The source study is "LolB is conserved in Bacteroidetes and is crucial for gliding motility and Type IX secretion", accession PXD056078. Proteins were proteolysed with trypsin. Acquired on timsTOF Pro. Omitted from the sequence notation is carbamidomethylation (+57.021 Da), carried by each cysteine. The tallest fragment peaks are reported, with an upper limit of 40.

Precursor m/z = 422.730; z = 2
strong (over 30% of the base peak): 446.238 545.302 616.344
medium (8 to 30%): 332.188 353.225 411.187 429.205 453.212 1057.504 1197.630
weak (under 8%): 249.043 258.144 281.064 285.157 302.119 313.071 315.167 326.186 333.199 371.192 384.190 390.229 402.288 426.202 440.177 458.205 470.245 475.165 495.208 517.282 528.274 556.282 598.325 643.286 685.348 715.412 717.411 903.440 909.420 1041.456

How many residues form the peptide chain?
Its length is 8 residues.

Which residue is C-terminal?
Lysine, written K.

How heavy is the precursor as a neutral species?
Multiplying (m/z − 1.00728) by 2 gives a neutral mass of 843.445 Da.

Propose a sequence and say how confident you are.
1. EVAVNGQK [very strong]

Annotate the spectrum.
446.238: y4
545.302: y5
616.344: y6
715.412: y7
258.144: y2-NH3
315.167: y3-NH3
429.205: y4-NH3
528.274: y5-NH3
285.157: int AVN

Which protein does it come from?
TonB-linked outer membrane protein, SusC/RagA family (SAMN05444388_11739, A0A1M5VFT2), residues 89 to 96.

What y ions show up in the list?
y4, y5, y6 and y7.

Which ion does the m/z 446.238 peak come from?
The ion observed at m/z 446.238 is y4. It represents the last 4 residues (NGQK), charge 1+.